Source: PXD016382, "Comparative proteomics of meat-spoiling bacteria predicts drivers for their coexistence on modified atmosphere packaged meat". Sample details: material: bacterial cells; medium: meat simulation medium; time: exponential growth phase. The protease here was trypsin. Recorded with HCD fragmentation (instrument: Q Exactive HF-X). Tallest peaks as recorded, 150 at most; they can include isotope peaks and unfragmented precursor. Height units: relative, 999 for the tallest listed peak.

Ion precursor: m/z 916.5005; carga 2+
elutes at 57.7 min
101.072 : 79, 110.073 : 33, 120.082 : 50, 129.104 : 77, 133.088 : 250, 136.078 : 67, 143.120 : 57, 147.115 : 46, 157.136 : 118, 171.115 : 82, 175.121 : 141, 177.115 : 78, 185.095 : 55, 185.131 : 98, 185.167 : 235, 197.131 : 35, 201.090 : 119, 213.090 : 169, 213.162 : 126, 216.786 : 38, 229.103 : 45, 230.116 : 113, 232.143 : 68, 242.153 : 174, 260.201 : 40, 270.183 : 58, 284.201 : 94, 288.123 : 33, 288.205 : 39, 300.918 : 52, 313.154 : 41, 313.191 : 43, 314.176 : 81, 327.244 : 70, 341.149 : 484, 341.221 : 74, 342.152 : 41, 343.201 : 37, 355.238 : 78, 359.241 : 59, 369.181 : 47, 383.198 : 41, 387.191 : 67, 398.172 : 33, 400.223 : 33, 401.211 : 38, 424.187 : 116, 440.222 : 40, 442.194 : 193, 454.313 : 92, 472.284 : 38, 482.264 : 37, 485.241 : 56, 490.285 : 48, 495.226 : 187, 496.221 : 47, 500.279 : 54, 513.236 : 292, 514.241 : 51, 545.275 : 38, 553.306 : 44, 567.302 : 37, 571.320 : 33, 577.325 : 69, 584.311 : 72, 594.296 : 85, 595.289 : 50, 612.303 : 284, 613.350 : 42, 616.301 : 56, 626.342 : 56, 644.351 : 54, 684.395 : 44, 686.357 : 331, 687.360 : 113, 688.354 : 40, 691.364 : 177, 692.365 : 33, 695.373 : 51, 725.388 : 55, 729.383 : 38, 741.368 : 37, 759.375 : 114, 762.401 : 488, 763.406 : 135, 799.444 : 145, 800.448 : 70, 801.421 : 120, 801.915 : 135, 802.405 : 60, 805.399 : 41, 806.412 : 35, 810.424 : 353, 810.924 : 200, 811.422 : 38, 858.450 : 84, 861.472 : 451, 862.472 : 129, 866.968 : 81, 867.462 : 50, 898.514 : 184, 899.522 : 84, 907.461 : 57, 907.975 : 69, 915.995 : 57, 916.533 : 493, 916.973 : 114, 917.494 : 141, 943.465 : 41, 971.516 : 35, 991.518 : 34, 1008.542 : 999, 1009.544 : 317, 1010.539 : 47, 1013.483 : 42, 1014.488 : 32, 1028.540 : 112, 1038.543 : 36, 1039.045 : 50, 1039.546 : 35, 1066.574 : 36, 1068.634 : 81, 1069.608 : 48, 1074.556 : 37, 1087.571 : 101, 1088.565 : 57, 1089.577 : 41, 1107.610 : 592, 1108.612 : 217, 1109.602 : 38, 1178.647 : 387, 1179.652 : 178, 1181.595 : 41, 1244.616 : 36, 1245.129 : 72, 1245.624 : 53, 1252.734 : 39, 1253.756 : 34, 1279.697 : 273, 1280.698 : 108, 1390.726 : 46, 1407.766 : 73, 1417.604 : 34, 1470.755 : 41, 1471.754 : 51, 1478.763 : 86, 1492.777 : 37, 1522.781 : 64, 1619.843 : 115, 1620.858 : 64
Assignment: VLPDQTAVFVANSMAIR (0.99)
Molecular formula: C81H134N22O24S; Calculated mass: 1830.9662 Da; Precursor error: +11.0 ppm; Intensity explained: 56%; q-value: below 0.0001
Interpreted peaks: y1 175.121, y2 288.205, y3 359.241, y4 490.285, y5 577.325, y6 691.364, y7 762.401, y8 861.472, y9 1008.542, y10 1107.610, y11 1178.647, y12 1279.697, y13 1407.766, y14 1522.781, y15 1619.843, y15(2+) 810.424, y16(2+) 866.968, b2 213.162, b5 553.306, b7 725.388, y9-NH3 991.518, y13-NH3 1390.726, y13-H2O(2+) 695.373, y15-H2O(2+) 801.421, y15-NH3(2+) 801.915, y16-NH3(2+) 858.450, a2 185.167, int AV-CO 143.120, int AI-CO 157.136, int AV 171.115, int PD-CO 185.095, int AI 185.131, int PD 213.090, int QT 230.116, int PDQ 341.149, int QTAV 400.223, int PDQTA 513.236, int PDQTAV 612.303, imm Q 101.072, imm F 120.082, int PDQ isotope 342.152, int PDQTA isotope 514.241, y6 isotope 692.365, y7 isotope 763.406, y15(2+) isotope 810.924, y15(2+) 2nd isotope 811.422, y8 isotope 862.472, y16(2+) isotope 867.462, y9 isotope 1009.544, y9 2nd isotope 1010.539, y10 isotope 1108.612, y11 isotope 1179.652, y12 isotope 1280.698, y15 isotope 1620.858